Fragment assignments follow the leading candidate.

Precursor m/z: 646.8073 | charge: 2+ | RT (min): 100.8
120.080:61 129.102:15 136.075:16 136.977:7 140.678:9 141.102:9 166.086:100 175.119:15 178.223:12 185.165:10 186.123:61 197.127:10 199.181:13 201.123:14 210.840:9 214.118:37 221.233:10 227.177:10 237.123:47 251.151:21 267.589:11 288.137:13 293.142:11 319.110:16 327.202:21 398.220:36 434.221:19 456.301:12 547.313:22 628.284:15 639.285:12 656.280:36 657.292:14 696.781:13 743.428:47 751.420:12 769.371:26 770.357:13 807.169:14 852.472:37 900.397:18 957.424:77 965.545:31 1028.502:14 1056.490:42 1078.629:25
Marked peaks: 166.086 (y1 +F), 237.123 (y2 +A), 656.280 (b6), 900.397 (b8 +IM), 957.424 (b9 +G), 1056.490 (b10 +V), 628.284 (a6), 1028.502 (a10), 288.137 (int. MGV), 120.080 (imm(F))
Proposed peptide: FGENHAIMGVAF (confidence 99%)
Elemental formula: C59H85N15O16S
Matched intensity: 39%
Bonds covered: 5 of 11
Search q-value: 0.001
Protein: Rhodopsin (RHO, P08100)
Location: 148-159
Taxon: Homo sapiens
Measured neutral mass: 1291.600 Da

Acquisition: The sample was prepared from Homo sapiens. Sample conditions: material: retinal pigment epithelium, organelle-enriched fraction; clinical group: early AMD (Minnesota Grading System stage 2). Proteolytic enzyme: trypsin. Analysis was carried out on Orbitrap Fusion Lumos.